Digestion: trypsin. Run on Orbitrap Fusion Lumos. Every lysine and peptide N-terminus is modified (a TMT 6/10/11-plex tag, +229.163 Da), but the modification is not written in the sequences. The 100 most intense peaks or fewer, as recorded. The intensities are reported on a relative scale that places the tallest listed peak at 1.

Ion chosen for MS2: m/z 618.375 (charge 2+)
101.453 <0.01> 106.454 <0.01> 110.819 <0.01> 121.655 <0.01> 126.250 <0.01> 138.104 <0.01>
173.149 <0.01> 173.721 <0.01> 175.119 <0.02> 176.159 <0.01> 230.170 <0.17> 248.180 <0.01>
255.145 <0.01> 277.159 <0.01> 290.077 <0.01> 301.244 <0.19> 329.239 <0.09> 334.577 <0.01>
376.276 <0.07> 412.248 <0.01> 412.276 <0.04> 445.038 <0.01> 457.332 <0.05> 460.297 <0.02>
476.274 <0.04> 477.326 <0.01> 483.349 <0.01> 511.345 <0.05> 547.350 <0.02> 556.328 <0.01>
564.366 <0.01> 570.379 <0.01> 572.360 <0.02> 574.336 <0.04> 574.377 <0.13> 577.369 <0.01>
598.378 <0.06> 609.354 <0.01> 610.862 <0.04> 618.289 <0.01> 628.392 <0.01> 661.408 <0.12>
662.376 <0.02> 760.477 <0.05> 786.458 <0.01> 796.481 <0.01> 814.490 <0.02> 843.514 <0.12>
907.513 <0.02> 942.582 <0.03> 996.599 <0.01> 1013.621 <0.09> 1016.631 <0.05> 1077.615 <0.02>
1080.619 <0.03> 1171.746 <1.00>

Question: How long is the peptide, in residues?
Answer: Length: 7 residues.

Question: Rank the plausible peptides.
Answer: VM[+15.9949]VSPTK (very strong)

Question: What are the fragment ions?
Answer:
376.28 → y1
477.33 → y2
574.38 → y3
661.41 → y4
760.48 → y5
907.51 → y6
329.24 → b1
476.27 → b2
662.38 → b4
460.30 → y2-NH3
843.51 → y6-CH4SO
412.28 → b2-CH4SO
511.35 → b3-CH4SO
598.38 → b4-CH4SO
796.48 → b6-CH4SO
301.24 → a1
547.35 → a3
230.17 → cleaved tag

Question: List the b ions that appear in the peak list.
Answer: b1, b2 and b4.

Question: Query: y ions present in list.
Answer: y1, y2, y3, y4, y5 and y6.

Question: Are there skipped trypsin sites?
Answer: No missed sites.

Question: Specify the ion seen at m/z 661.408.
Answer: The peak at m/z 661.408 comes from y4, that is, the last 4 residues (SPTK), charge 1+.